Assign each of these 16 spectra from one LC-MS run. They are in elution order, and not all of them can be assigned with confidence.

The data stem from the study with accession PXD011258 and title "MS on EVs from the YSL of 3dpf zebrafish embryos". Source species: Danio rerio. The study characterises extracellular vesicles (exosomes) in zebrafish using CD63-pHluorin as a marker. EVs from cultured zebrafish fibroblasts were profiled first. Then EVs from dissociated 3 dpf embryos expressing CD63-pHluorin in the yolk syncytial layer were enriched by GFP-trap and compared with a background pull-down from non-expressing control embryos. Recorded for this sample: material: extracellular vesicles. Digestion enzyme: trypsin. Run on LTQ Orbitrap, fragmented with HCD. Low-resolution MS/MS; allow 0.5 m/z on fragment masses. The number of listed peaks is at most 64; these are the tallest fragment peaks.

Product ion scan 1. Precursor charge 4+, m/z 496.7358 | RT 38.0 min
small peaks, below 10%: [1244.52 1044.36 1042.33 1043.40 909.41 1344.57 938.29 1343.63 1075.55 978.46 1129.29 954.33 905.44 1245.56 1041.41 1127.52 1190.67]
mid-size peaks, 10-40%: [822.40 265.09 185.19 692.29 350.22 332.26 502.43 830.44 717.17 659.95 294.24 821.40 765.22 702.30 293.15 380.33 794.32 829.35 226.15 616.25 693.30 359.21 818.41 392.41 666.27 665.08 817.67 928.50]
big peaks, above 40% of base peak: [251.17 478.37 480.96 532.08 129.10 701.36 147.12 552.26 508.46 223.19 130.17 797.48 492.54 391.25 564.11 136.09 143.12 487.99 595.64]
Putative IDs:
* HLVSN[+0.9840]NKDM[+15.9949]VHDDAPFK | 0.70
* HLVSNN[+0.9840]KDM[+15.9949]VHDDAPFK | 0.25
The site of the modification is ambiguous.
Ion assignments for the first candidate: 147.12 [y1], 294.24 [y2], 391.25 [y3], 692.29 [y6], 829.35 [y7], 928.50 [y8], 1075.55 [y9], 359.21 [y9+++], 1190.67 [y10], 595.64 [y10++], 659.95 [y11++], 717.17 [y12++], 478.37 [y12+++], 817.67 [y14++], 616.25 [y16+++], 251.17 [b2], 350.22 [b3], 552.26 [b5], 666.27 [b6], 794.32 [b7], 909.41 [b8], 508.46 [b13+++], 797.48 [b14++], 532.08 [b14+++], 129.10 [y1-H2O], 332.26 [b3-H2O], 223.19 [a2], 1127.52 [a10], 492.54 [parent-H2O++++], 392.41 [y3 13C], 693.30 [y6 13C]

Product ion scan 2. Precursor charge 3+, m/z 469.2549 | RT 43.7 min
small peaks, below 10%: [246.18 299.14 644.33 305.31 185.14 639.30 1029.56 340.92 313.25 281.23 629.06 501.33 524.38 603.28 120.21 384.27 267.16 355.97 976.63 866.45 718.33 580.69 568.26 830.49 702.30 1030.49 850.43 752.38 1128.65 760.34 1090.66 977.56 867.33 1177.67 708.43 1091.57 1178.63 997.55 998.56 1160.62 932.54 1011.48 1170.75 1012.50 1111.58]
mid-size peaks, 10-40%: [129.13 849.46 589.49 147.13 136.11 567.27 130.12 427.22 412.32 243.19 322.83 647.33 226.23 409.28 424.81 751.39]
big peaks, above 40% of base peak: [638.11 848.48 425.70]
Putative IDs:
* MPSNKPLASAYVK | 0.99
Molecular formula: C63H104N16O18S
Monoisotopic mass: 1404.7435 Da
Bonds covered: 10 of 12
Peptide ends: one end was not made by the enzyme
Ion assignments: 147.13 [y1], 246.18 [y2], 409.28 [y3], 567.27 [y5], 751.39 [y7], 848.48 [y8], 424.81 [y8++], 976.63 [y9], 1090.66 [y10], 1177.67 [y11], 589.49 [y11++], 638.11 [y12++], 425.70 [y12+++], 997.55 [b10], 1160.62 [b11], 129.13 [y1-H2O], 830.49 [y8-H2O], 299.14 [b3-NH3], 136.11 [immonium Y], 568.26 [y5 13C], 752.38 [y7 13C], 849.46 [y8 13C], 977.56 [y9 13C], 1091.57 [y10 13C], 1178.63 [y11 13C]

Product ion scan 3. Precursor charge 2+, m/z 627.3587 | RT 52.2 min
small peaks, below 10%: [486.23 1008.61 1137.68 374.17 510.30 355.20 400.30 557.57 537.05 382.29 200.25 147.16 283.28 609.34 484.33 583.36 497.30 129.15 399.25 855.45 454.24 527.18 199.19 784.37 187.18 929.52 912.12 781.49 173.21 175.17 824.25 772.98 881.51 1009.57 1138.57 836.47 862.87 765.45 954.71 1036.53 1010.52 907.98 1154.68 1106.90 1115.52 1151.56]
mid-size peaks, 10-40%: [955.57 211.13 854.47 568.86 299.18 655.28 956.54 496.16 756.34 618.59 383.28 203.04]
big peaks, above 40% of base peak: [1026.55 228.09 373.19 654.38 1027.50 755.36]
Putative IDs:
* VQATVTPALPEK | 0.99
Molecular formula: C56H96N14O18
Monoisotopic mass: 1252.7027 Da
Bonds covered: 9 of 11
Peptide ends: one end was not made by the enzyme
Ion assignments: 147.16 [y1], 373.19 [y3], 486.23 [y4], 654.38 [y6], 755.36 [y7], 854.47 [y8], 955.57 [y9], 1026.55 [y10], 1154.68 [y11], 228.09 [b2], 299.18 [b3], 400.30 [b4], 881.51 [b9], 129.15 [y1-H2O], 355.20 [y3-H2O], 836.47 [y8-H2O], 1008.61 [y10-H2O], 1137.68 [y11-NH3], 568.86 [y11-H2O++], 211.13 [b2-NH3], 382.29 [b4-H2O], 383.28 [b4-NH3], 583.36 [b6-NH3], 200.25 [a2], 618.59 [parent-H2O++], 374.17 [y3 13C], 655.28 [y6 13C], 756.34 [y7 13C], 855.45 [y8 13C], 956.54 [y9 13C], 1027.50 [y10 13C], 1138.57 [y11-NH3 13C]

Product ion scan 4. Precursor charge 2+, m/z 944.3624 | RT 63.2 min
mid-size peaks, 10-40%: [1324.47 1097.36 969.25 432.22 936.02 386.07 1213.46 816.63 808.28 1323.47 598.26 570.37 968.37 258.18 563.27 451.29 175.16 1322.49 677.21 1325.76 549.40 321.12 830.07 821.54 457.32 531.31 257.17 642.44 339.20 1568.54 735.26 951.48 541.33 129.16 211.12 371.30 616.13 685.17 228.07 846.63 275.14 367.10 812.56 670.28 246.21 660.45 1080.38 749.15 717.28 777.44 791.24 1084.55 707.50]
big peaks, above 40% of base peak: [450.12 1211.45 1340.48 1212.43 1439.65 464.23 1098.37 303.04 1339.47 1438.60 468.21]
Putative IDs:
* [+42.0106]-MM[+15.9949]EVQNEC[+57.0215]MNVC[+57.0215]ER | 0.35
* [+42.0106]-M[+15.9949]MEVQNEC[+57.0215]MNVC[+57.0215]ER | 0.20
The site of the modification is ambiguous.
Ion assignments for the first candidate: 175.16 [y1], 464.23 [y3], 563.27 [y4], 808.28 [y6], 968.37 [y7], 1097.36 [y8], 549.40 [y8++], 1211.45 [y9], 1339.47 [y10], 670.28 [y10++], 1438.60 [y11], 321.12 [b2], 450.12 [b3], 791.24 [b6], 1080.38 [b8], 1322.49 [y10-NH3], 303.04 [b2-H2O], 432.22 [b3-H2O], 531.31 [b4-H2O], 677.21 [y5 or b5], 451.29 [b3 13C], 1212.43 [y9 13C]

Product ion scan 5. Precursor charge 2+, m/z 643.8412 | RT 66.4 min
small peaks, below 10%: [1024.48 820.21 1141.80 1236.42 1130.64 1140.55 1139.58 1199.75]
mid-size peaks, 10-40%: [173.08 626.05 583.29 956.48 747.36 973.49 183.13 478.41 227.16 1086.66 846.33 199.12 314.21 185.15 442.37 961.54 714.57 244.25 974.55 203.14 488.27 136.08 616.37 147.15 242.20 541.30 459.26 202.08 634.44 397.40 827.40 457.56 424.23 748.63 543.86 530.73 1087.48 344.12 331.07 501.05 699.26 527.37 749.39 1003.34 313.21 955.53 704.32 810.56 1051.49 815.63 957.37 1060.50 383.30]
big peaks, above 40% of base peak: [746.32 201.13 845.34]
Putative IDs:
* [+42.0106]-SALQVYADHLK | 0.85
Molecular formula: C58H91N15O18
Monoisotopic mass: 1285.6667 Da
Bonds covered: 7 of 10
Ion assignments: 147.15 [y1], 397.40 [y3], 583.29 [y5], 746.32 [y6], 845.34 [y7], 973.49 [y8], 1086.66 [y9], 543.86 [y9++], 201.13 [b2], 314.21 [b3], 442.37 [b4], 541.30 [b5], 704.32 [b6], 1140.55 [b10], 242.20 [y2-H2O], 827.40 [y7-H2O], 955.53 [y8-H2O], 956.48 [y8-NH3], 478.41 [y8-H2O++], 1139.58 [y10-H2O], 183.13 [b2-H2O], 424.23 [b4-H2O], 173.08 [a2], 136.08 [immonium Y], 747.36 [y6 13C], 846.33 [y7 13C], 957.37 [y8-NH3 13C], 974.55 [y8 13C], 1087.48 [y9 13C]

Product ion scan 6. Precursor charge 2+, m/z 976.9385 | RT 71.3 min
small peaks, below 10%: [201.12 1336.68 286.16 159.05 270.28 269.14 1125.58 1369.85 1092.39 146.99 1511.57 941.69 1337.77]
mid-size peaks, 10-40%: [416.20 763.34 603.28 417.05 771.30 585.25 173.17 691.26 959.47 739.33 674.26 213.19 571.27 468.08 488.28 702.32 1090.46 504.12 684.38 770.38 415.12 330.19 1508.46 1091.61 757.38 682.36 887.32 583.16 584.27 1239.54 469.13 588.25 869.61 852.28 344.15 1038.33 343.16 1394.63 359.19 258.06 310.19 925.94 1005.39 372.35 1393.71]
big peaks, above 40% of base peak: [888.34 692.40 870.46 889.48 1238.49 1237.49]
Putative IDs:
* SISASNGVFSDPC[+57.0215]YGTYK | 0.99
Molecular formula: C85H125N21O30S
Monoisotopic mass: 1951.8622 Da
Bonds covered: 10 of 17
Peptide ends: one end was not made by the enzyme
Ion assignments: 146.99 [y1], 310.19 [y2], 468.08 [y4], 888.34 [y7], 1090.46 [y9], 1237.49 [y10], 1336.68 [y11], 1393.71 [y12], 201.12 [b2], 359.19 [b4], 270.28 [b3-H2O], 173.17 [a2], 889.48 [y7 13C], 1337.77 [y11 13C]

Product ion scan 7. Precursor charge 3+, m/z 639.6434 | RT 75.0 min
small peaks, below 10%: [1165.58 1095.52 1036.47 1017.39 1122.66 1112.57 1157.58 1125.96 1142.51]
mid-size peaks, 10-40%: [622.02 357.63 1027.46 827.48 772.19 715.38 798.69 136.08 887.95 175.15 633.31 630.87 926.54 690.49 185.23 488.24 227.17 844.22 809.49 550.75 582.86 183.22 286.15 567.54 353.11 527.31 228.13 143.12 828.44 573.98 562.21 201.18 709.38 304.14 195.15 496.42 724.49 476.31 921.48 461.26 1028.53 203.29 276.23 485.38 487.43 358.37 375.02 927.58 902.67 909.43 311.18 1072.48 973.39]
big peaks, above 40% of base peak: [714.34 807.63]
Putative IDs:
* [+42.0106]-TC[+57.0215]AYTNHTVLPEALER | 0.85
Molecular formula: C82H129N23O28S
Monoisotopic mass: 1915.9098 Da
Bonds covered: 10 of 15
Ion assignments: 175.15 [y1], 304.14 [y2], 488.24 [y4], 714.34 [y6], 357.63 [y6++], 827.48 [y7], 926.54 [y8], 1027.46 [y9], 582.86 [y10++], 690.49 [y12++], 772.19 [y13++], 375.02 [b3], 496.42 [b8++], 573.98 [y10-H2O++], 630.87 [y11-H2O++], 973.39 [b8-H2O], 487.43 [b8-H2O++], 1072.48 [b9-H2O], 286.15 [y2-H2O or b2-H2O], 807.63 [y14++ or b14++], 136.08 [immonium Y], 828.44 [y7 13C], 927.58 [y8 13C], 1028.53 [y9 13C]

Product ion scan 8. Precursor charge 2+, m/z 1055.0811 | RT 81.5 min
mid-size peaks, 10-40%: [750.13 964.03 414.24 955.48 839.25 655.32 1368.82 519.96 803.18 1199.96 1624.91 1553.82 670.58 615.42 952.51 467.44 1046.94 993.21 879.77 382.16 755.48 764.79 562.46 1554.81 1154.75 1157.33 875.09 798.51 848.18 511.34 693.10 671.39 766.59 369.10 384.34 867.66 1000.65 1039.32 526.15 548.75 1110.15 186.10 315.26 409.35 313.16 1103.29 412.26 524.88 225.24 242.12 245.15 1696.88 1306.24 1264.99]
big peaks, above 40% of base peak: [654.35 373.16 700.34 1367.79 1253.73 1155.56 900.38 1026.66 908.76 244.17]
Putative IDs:
* TAAVAAASVNVQATVTPALPEK | 0.99
Molecular formula: C92H157N25O31
Monoisotopic mass: 2108.1477 Da
Bonds covered: 10 of 21
Peptide ends: one end was not made by the enzyme
Ion assignments: 373.16 [y3], 654.35 [y6], 755.48 [y7], 1026.66 [y10], 1253.73 [y12], 1367.79 [y13], 1553.82 [y15], 1624.91 [y16], 244.17 [b3], 414.24 [b5], 875.09 [y18-H2O++], 315.26 [a4], 615.42 [a8], 955.48 [b11 or y9], 1154.75 [y11 or b13], 655.32 [y6 13C], 1368.82 [y13 13C], 1554.81 [y15 13C]

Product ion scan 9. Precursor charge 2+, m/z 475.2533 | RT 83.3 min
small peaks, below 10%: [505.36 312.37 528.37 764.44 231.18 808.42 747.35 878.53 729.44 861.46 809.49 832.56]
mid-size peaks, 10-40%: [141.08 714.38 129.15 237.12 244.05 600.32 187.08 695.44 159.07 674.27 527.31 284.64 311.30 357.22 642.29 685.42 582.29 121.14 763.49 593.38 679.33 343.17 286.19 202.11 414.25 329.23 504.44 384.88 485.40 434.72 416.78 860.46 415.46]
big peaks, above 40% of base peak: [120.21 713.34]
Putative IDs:
* ADGLKDLFA | 0.99
Molecular formula: C43H68N10O14
Monoisotopic mass: 948.4916 Da
Bonds covered: 8 of 8
Peptide ends: one end was not made by the enzyme
Ion assignments: 237.12 [y2], 593.38 [y5], 763.49 [y7], 878.53 [y8], 187.08 [b2], 244.05 [b3], 357.22 [b4], 485.40 [b5], 600.32 [b6], 713.34 [b7], 860.46 [b8], 582.29 [b6-H2O], 695.44 [b7-H2O], 159.07 [a2], 329.23 [a4], 685.42 [a7], 832.56 [a8], 120.21 [immonium F], 714.38 [b7 13C], 764.44 [y7 13C]

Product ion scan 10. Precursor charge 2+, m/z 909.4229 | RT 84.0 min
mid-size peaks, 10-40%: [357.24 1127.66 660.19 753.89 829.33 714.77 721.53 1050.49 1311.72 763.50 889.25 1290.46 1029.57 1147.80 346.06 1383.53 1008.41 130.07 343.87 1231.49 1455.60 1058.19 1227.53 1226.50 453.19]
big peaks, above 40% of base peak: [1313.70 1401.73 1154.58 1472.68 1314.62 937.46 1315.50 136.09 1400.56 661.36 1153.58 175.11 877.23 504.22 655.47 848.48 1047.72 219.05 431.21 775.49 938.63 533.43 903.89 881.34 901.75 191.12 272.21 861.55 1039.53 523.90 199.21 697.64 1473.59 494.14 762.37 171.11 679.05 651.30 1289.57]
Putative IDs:
* VVM[+15.9949]ASC[+57.0215]SEYIQNMLR with an M+1 precursor | 0.95
Molecular formula: C75H125N21O25S3
Monoisotopic mass: 1815.8318 Da
Bonds covered: 9 of 14
Ion assignments: 175.11 [y1], 533.43 [y4], 661.36 [y5], 937.46 [y7], 1153.58 [y9], 1313.70 [y10], 1400.56 [y11], 199.21 [b2], 346.06 [b3], 504.22 [b5], 171.11 [a2], 136.09 [immonium Y], 938.63 [y7 13C], 1314.62 [y10 13C]

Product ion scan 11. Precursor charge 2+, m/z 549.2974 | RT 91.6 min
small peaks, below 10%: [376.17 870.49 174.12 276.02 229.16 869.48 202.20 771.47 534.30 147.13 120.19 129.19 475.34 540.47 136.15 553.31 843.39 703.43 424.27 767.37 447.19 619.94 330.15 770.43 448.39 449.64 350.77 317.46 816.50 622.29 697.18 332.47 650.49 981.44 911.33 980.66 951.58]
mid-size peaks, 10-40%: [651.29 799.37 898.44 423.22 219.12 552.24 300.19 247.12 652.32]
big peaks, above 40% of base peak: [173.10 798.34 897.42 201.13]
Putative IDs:
* SLVFVEFEK | 0.99
Molecular formula: C53H80N10O15
Monoisotopic mass: 1096.5805 Da
Bonds covered: 7 of 8
Peptide ends: one end was not made by the enzyme
Ion assignments: 147.13 [y1], 276.02 [y2], 423.22 [y3], 552.24 [y4], 651.29 [y5], 798.34 [y6], 897.42 [y7], 201.13 [b2], 300.19 [b3], 447.19 [b4], 951.58 [b8], 534.30 [y4-H2O], 173.10 [a2], 540.47 [parent-H2O++], 120.19 [immonium F], 424.27 [y3 13C], 553.31 [y4 13C], 652.32 [y5 13C], 799.37 [y6 13C], 898.44 [y7 13C]

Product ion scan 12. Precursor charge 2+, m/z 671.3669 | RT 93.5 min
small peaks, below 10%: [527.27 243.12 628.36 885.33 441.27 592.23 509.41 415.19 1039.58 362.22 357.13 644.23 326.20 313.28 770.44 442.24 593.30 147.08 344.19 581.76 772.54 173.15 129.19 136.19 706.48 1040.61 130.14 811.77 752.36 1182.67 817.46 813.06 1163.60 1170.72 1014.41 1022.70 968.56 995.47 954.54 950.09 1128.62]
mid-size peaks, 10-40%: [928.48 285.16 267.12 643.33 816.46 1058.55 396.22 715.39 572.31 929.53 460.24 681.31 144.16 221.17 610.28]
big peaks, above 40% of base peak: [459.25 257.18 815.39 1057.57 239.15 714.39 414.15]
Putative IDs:
* [+42.0106]-EIELTAALPSQK | 0.80
Ion assignments: 147.08 [y1], 362.22 [y3], 459.25 [y4], 572.31 [y5], 643.33 [y6], 714.39 [y7], 815.39 [y8], 928.48 [y9], 1057.57 [y10], 285.16 [b2], 414.15 [b3], 527.27 [b4], 628.36 [b5], 770.44 [b7], 344.19 [y3-H2O], 441.27 [y4-H2O], 313.28 [y6-H2O++], 267.12 [b2-H2O], 396.22 [b3-H2O], 610.28 [b5-H2O], 681.31 [b6-H2O], 752.36 [b7-H2O], 144.16 [a1], 257.18 [a2 or y2-H2O], 415.19 [b3 13C], 460.24 [y4 13C], 644.23 [y6 13C], 715.39 [y7 13C], 816.46 [y8 13C], 929.53 [y9 13C], 1058.55 [y10 13C]

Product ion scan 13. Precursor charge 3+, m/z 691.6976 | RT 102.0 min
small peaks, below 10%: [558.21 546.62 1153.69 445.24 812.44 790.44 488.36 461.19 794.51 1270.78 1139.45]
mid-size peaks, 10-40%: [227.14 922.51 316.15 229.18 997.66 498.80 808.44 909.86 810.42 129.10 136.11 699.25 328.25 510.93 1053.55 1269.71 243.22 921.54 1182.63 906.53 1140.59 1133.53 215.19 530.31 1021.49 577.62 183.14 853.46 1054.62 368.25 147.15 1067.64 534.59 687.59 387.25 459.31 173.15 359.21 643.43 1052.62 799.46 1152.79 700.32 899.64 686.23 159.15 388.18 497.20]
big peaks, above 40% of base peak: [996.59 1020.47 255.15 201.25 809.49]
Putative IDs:
* [+26.0157]-VELESDIKLPEMTSSIQK | 0.85
Monoisotopic mass: 2072.0711 Da
Bonds covered: 9 of 17
Ion assignments: 147.15 [y1], 794.51 [y7], 1020.47 [y9], 510.93 [y9++], 1133.53 [y10], 853.46 [y15++], 909.86 [y16++], 255.15 [b2], 368.25 [b3], 497.20 [b4], 699.25 [b6], 812.44 [b7], 1053.55 [b9], 129.10 [y1-H2O], 922.51 [b8-H2O], 227.14 [a2], 700.32 [b6 13C], 1021.49 [y9 13C], 1054.62 [b9 13C]

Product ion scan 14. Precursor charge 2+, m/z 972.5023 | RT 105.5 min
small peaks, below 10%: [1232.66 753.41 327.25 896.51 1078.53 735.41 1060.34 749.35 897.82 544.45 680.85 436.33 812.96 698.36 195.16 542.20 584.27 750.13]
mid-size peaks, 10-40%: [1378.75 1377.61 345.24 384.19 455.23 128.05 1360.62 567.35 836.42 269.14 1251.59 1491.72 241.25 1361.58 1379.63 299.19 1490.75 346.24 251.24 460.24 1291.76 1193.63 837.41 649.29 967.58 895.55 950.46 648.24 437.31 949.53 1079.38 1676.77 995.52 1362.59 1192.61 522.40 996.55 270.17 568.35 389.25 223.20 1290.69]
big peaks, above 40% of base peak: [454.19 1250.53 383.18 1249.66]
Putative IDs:
* [+42.0106]-ILNALQGNEISTSTDPTK | 0.80
Ion assignments: 345.24 [y3], 460.24 [y4], 648.24 [y6], 749.35 [y7], 836.42 [y8], 949.53 [y9], 1078.53 [y10], 1192.61 [y11], 1249.66 [y12], 1377.61 [y13], 1490.75 [y14], 269.14 [b2], 383.18 [b3], 454.19 [b4], 567.35 [b5], 995.52 [b9], 327.25 [y3-H2O], 544.45 [y5-NH3], 1232.66 [y12-NH3], 1360.62 [y13-NH3], 251.24 [b2-H2O], 436.33 [b4-H2O], 437.31 [b4-NH3], 735.41 [b7-NH3], 128.05 [a1], 241.25 [a2], 455.23 [b4 13C], 568.35 [b5 13C], 837.41 [y8 13C], 1361.58 [y13-NH3 13C], 1378.75 [y13 13C]

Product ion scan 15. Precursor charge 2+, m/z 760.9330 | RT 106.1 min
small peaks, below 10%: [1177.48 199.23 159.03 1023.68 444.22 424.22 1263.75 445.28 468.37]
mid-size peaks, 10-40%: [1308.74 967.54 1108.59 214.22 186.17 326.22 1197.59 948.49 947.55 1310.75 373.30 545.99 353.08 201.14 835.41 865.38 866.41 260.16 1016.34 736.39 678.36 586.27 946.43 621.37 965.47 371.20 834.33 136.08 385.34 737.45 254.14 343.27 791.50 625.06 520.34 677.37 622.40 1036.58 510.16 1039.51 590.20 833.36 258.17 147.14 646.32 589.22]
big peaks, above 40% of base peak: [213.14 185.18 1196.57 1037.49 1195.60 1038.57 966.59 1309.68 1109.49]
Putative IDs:
* VLLSAATEN[+0.9840]TFLLK | 0.98
Molecular formula: C70H117N15O22
Monoisotopic mass: 1519.8498 Da
Bonds covered: 12 of 13
Ion assignments: 147.14 [y1], 260.16 [y2], 373.30 [y3], 520.34 [y4], 621.37 [y5], 736.39 [y6], 865.38 [y7], 966.59 [y8], 1037.49 [y9], 1108.59 [y10], 1195.60 [y11], 1308.74 [y12], 213.14 [b2], 326.22 [b3], 948.49 [y8-H2O], 185.18 [a2], 385.34 [a4], 967.54 [y8 13C]

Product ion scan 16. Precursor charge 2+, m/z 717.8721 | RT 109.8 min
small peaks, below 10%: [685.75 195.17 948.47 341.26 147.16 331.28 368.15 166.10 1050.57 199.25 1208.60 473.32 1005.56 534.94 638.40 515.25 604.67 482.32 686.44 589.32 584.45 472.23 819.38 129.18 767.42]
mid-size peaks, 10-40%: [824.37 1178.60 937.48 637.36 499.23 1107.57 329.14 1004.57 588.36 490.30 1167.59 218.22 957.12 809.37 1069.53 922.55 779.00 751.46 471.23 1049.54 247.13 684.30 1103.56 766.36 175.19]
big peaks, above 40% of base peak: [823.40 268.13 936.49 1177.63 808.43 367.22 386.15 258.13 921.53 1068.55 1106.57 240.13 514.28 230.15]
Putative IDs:
* [+57.0215]-AEAGLLGEFPAFR | 0.60
* AE[+57.0215]AGLLGEFPAFR | 0.25
The site of the modification is ambiguous.
Ion assignments for the first candidate: 175.19 [y1], 490.30 [y4], 637.36 [y5], 766.36 [y6], 823.40 [y7], 936.49 [y8], 1049.54 [y9], 1106.57 [y10], 1177.63 [y11], 129.18 [b1], 258.13 [b2], 329.14 [b3], 386.15 [b4], 499.23 [b5], 473.32 [y4-NH3], 240.13 [b2-H2O], 230.15 [a2], 471.23 [a5], 584.45 [a6], 638.40 [y5 13C], 767.42 [y6 13C], 824.37 [y7 13C], 937.48 [y8 13C], 1050.57 [y9 13C], 1107.57 [y10 13C], 1178.60 [y11 13C]